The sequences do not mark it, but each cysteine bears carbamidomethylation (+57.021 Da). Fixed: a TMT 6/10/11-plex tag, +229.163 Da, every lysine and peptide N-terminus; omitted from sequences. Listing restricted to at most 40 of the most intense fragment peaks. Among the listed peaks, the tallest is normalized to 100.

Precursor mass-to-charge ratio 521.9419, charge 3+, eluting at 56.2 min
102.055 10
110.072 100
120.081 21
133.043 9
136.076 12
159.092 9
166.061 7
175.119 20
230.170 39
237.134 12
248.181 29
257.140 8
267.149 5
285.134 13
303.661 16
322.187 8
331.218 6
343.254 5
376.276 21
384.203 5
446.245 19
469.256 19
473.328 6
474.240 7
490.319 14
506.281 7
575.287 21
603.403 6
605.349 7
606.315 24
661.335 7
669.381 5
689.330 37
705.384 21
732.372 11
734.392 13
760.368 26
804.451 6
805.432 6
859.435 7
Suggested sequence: TN(+0.98)ENAVVHFFR (0.99)
Modified residues: deamidation on N2; Formula: C68[13C]4H107N18[15N]O20; Cleavages seen: 10 of 10; Protein's organism: Oreochromis niloticus; Residues the ladder does not order: none
Fragment annotation:
102.06,Imm-E
110.07,Imm-H
120.08,Imm-F
175.12,y1
230.17,cleaved tag
237.13,int VH
257.14,int HF-CO
285.13,int HF
303.66,y4++
322.19,y2
331.22,b1
384.20,int VHF
446.25,b2
469.26,y3
575.29,b3
606.32,y4
661.34,a4
689.33,b4
705.38,y5
732.37,a5
760.37,b5
804.45,y6
859.44,b6

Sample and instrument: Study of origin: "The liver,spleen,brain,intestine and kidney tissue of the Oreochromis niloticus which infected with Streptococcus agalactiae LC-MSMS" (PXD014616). Derived from Oreochromis niloticus niloticus. The digesting enzyme was trypsin. Tandem mass spectra were obtained on Q Exactive by means of HCD fragmentation.